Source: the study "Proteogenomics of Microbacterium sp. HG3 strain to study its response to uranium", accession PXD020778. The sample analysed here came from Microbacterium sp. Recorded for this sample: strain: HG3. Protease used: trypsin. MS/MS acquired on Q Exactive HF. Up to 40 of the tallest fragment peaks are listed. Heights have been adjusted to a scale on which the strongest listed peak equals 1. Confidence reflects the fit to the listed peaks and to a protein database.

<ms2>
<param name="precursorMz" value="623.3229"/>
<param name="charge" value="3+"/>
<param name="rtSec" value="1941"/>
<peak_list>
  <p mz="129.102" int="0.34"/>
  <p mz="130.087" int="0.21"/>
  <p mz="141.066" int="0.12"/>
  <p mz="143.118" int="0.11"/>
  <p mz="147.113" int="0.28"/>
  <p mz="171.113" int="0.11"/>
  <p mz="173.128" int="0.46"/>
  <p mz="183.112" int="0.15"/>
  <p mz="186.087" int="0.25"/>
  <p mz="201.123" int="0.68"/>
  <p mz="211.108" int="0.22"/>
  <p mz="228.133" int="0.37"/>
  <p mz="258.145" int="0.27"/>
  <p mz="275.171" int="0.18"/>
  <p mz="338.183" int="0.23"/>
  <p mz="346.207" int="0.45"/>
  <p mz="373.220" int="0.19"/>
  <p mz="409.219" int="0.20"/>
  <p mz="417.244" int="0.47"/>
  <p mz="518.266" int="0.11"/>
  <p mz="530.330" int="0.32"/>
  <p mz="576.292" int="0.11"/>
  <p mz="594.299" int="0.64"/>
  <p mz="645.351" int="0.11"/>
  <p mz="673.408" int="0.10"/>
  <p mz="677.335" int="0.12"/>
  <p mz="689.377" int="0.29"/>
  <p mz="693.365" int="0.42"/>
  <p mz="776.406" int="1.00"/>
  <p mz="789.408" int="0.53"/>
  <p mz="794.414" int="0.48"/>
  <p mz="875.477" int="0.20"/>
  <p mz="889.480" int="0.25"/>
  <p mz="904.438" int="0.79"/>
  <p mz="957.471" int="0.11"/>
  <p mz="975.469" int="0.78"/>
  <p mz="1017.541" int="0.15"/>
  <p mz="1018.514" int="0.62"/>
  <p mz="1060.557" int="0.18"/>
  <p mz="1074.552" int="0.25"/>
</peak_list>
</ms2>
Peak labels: 129.102 y1-H2O | 130.087 y1-NH3 | 143.118 int(VA-CO) | 147.113 y1 | 171.113 int(VA) | 173.128 a2 | 183.112 b2-H2O | 186.087 int(GQ) | 201.123 b2 | 228.133 int(QV) | 258.145 y2-NH3 | 275.171 y2 | 338.183 b3 | 346.207 y3 | 409.219 b4 | 417.244 y4 | 530.330 y5 | 576.292 b6-H2O | 594.299 b6 | 645.351 y6 | 693.365 b7 | 776.406 b8-H2O | 789.408 y8 | 794.414 b8 | 875.477 b9-H2O | 904.438 y9 | 957.471 y10-H2O | 975.469 y10 | 1074.552 y11
ID: SIHAGQVTVADGSDLAAQK
How sure: 99%
Order not fixed by the main ion series: S1-I2, G5-Q6, G12-S13